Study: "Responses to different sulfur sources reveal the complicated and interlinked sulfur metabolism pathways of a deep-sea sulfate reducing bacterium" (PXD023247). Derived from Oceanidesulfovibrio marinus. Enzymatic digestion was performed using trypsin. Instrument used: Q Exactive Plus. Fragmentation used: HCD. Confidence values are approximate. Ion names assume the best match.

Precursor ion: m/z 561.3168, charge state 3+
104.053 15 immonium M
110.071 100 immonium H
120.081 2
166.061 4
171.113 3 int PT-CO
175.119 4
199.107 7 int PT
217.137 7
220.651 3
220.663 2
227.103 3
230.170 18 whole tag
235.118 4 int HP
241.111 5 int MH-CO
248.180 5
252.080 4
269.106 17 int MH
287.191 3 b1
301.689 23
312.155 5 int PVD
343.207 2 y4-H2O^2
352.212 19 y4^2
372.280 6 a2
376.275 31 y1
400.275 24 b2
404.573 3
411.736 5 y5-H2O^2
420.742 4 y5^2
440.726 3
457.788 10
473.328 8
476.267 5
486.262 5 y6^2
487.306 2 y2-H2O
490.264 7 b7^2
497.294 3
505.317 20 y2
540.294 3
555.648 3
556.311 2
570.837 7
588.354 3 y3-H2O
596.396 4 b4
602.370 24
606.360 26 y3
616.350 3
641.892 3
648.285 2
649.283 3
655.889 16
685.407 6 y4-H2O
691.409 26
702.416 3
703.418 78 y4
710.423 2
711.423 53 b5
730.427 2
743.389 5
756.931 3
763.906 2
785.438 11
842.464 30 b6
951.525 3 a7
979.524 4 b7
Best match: [+229.1629]-GIPVDMHPTEK[+229.1629]
Reliability: 99%
Close rivals: -
Mods: a TMT 6/10/11-plex tag on the N-terminus and a TMT 6/10/11-plex tag on K11 | Formula: C69[13C]8H126N16[15N]2O21S | Calculated mass: 1680.9275 Da | Error: +0.7 ppm | Organism: Oceanidesulfovibrio marinus | Order not shown by the fragments: P3-V4